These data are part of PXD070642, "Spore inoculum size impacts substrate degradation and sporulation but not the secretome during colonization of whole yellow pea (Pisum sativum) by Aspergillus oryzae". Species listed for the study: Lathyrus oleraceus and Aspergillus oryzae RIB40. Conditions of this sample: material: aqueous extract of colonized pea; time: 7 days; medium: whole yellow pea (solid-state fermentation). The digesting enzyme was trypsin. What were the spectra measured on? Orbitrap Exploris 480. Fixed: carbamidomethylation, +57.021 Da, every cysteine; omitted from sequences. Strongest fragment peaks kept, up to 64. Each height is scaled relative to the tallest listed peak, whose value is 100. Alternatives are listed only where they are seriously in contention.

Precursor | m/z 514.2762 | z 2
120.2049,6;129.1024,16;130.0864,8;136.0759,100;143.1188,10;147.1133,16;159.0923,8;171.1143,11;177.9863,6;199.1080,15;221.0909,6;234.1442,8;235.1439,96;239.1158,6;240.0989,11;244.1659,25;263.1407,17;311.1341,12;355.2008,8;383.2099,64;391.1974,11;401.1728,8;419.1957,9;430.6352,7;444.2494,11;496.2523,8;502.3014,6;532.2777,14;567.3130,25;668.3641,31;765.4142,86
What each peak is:
147.11  y1 +K
234.14  y2 +S
567.31  y5 +GYL
668.36  y6 +T
765.41  y7 +P
383.21  y7^2+
263.14  b2 +YV
129.10  y1-H2O
130.09  y1-NH3
235.14  a2
171.11  int(PT-CO)
199.11  int(PT)
221.09  int(GY)
419.20  int(PTGY)
532.28  int(PTGYL)
136.08  imm(Y)
Possible peptides: {"YVPTGYLSK": "99%"}
Mods: none; Chemical formula: C49H74N10O14; Precursor mass error: -0.7 ppm; Intensity explained: 78%; Bond coverage: 5 of 8; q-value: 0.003; From protein: Ribose-5-phosphate isomerase (AO090023000209, Q2UI33); Location: 55-63; Taxon: Aspergillus oryzae; Observed mass: 1026.538 Da; Order not shown by the fragments: Y1-V2, G5-L7